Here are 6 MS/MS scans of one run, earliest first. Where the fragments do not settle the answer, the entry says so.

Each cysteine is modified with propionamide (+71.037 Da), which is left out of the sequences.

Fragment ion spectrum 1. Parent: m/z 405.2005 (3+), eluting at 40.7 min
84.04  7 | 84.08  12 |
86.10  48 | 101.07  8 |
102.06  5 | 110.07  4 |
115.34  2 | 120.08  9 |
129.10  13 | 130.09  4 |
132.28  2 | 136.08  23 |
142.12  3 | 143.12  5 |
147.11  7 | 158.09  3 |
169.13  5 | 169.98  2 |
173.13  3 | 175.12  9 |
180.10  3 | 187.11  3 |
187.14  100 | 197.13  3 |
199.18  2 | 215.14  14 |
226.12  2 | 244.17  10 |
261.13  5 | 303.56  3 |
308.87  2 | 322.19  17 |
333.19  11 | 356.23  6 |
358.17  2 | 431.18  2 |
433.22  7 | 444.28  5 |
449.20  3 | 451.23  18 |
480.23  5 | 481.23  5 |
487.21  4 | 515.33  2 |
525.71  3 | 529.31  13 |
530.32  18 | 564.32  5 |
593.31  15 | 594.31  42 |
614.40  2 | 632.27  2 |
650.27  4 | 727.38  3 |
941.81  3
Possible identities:
#1 N(+0.98)NKEYLEFR: tentative, 50%
#2 NN(+0.98)KEYLEFR: tentative, 45%
Neutral mass: 1212.580 Da
What each peak is (first sequence):
y1 +R: 175.12
y2 +F: 322.19
y3 +E: 451.23
y3++: 226.12
y4 +L: 564.32
y5 +Y: 727.38
b3 +N(+0.98)NK: 358.17
b4 +E: 487.21
b5 +Y: 650.27
y1-NH3: 158.09
y3-H2O: 433.22
b5-H2O: 632.27
immonium E-H2O: 84.04
immonium K-NH3: 84.08
immonium L/I: 86.10
immonium E: 102.06
immonium F: 120.08
immonium Y: 136.08

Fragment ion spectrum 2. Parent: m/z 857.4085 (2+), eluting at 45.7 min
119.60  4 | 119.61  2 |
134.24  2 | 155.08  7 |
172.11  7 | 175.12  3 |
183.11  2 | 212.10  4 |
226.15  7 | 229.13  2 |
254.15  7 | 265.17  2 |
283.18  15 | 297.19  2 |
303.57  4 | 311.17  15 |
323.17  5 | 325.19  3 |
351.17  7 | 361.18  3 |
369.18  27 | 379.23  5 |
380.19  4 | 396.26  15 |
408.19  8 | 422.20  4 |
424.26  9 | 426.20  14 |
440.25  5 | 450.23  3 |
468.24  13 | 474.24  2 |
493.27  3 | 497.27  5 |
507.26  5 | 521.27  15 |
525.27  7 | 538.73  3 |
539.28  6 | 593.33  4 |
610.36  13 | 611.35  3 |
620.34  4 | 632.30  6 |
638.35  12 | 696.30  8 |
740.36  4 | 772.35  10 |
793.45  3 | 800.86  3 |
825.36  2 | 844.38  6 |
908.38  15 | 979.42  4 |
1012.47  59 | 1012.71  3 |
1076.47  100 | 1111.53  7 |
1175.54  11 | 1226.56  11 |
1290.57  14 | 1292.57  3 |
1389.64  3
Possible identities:
#1 IGPGVDVPAPDM(+15.99)STGER: confident, 99%
Neutral mass: 1712.802 Da
What each peak is:
y1 +R: 175.12
y3 +GE: 361.18
y6 +M(+15.99)ST: 696.30
y8 +PD: 908.38
y9 +A: 979.42
y10 +P: 1076.47
y10++: 538.73
y11 +V: 1175.54
y12 +D: 1290.57
y13 +V: 1389.64
y15++ +PG: 772.35
y16++ +G: 800.86
b4: 325.19
b5 +V: 424.26
b6 +D: 539.28
b7 +V: 638.35
y6-CH4SO: 632.30
y8-CH4SO: 844.38
y10-CH4SO: 1012.47
y11-CH4SO: 1111.53
y12-CH4SO: 1226.56
y15-CH4SO++: 740.36
b6-H2O: 521.27
b7-H2O: 620.34
a4: 297.19
a5: 396.26
a7: 610.36
int(GP): 155.08
int(GPG): 212.10
int(PGV): 254.15
int(GPGV): 311.17
int(PGVD): 369.18
int(PGVDV): 468.24

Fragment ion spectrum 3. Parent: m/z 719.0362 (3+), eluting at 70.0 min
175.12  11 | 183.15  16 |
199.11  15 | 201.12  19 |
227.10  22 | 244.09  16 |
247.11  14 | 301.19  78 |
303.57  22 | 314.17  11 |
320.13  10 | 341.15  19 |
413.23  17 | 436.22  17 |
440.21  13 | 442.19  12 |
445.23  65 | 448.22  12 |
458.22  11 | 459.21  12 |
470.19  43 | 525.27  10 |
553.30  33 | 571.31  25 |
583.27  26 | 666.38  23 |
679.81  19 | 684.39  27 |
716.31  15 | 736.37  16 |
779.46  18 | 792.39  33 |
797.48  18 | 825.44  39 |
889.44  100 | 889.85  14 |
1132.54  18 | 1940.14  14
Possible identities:
#1 SGLGE(+14.02)LILPENEPGSSIM(+15.99)PGK: doubtful, 35%
#2 something else: leaning, 65%
Neutral mass: 2154.087 Da
What each peak is:
y3 +PGK: 301.19
y4 +M(+15.99): 448.22
y8: 792.39
y9 +P: 889.44
y9++: 445.23
y11 +NE: 1132.54
y13++ +PE: 679.81
b5: 458.22
b6 +L: 571.31
b7 +I: 684.39
b8 +L: 797.48
y9-CH4SO: 825.44
y9-CH4SO++: 413.23
y9-H2O++: 436.22
b5-H2O: 440.21
b6-H2O: 553.30
b7-H2O: 666.38
b8-H2O: 779.46
int(PE-CO): 199.11
int(SI): 201.12
int(PE): 227.10
int(EN): 244.09
int(LGE(+14.02)): 314.17
int(PEN): 341.15
int(PENE): 470.19

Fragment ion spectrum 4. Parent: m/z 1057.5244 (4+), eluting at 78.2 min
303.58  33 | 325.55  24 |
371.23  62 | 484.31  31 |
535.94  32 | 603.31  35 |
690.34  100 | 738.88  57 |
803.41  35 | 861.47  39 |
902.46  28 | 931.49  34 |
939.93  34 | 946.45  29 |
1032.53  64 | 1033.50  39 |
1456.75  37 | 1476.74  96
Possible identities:
#1 SAVLISTKPGCFIAGADLNMLNSCTTSQEVTQISQEAQK with an M+1 precursor: tentative, 45%
#2 SAVLISTKPGCFIAGADLN(+0.98)MLNSCTTSQEVTQISQEAQK: doubtful, 5%
#3 SAVLISTKPGCFIAGADLNMLN(+0.98)SCTTSQEVTQISQEAQK: doubtful, 5%
#4 something else: tentative, 45%
Neutral mass: 4226.068 Da (M+1 peak)
What each peak is (first sequence):
y5: 603.31
y6 +S: 690.34
y8 +QI: 931.49
y9 +T: 1032.53
b4: 371.23
b5 +I: 484.31

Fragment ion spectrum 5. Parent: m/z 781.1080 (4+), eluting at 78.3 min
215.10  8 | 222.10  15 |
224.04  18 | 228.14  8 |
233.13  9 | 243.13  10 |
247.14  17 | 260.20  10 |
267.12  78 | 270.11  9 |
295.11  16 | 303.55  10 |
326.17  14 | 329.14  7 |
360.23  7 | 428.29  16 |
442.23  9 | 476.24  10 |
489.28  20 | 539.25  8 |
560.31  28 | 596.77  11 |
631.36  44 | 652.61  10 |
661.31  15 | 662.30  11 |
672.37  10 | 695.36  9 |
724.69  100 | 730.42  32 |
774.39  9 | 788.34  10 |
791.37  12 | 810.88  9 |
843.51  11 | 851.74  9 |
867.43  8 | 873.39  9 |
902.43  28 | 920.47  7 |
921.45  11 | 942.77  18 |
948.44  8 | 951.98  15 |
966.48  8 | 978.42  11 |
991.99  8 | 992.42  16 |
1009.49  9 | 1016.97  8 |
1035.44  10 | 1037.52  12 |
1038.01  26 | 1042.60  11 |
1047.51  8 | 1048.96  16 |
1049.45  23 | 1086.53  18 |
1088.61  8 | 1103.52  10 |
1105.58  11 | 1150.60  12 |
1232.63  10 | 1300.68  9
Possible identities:
#1 MYPIDFEKDDDTNFHM(+15.99)DFIVAASNLR with an M+1 precursor: fairly confident, 85%
#2 something else: doubtful, 15%
Neutral mass: 3120.403 Da (M+1 peak)
What each peak is:
y4: 489.28
y5 +A: 560.31
y6 +A: 631.36
y7 +V: 730.42
y8 +I: 843.51
y12++: 695.36
y17+++: 661.31
y18++ +D: 1048.96
y24+++: 942.77
b2 +MY: 295.11
y15-H2O++: 867.43
a2: 267.12
int(PID): 326.17
int(FIV): 360.23
y18++ 13C: 1049.45

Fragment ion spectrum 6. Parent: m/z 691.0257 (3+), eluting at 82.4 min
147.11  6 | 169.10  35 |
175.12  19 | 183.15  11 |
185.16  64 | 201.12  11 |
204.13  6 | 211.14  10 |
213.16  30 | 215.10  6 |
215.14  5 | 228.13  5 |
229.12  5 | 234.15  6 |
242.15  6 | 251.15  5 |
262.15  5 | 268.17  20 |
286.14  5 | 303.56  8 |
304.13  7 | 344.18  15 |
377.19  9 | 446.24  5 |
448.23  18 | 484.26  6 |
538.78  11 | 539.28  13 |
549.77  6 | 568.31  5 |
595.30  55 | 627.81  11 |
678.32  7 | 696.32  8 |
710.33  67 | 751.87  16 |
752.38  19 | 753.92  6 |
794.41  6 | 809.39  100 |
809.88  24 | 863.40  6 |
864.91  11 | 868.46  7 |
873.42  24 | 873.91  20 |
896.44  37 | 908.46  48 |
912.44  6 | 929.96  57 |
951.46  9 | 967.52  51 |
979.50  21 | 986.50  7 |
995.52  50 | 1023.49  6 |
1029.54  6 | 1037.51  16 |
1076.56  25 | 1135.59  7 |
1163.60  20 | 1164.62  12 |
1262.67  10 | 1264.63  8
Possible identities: no reliable match
Neutral mass: 2070.055 Da

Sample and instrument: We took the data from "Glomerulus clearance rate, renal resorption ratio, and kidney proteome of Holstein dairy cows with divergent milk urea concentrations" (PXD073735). Sample species: Bos taurus. Experimental condition: strain: German Holstein; material: kidney cortex and medulla; medium: total mixed ration, 15% crude protein. Enzyme: trypsin. Instrument: Q Exactive HF.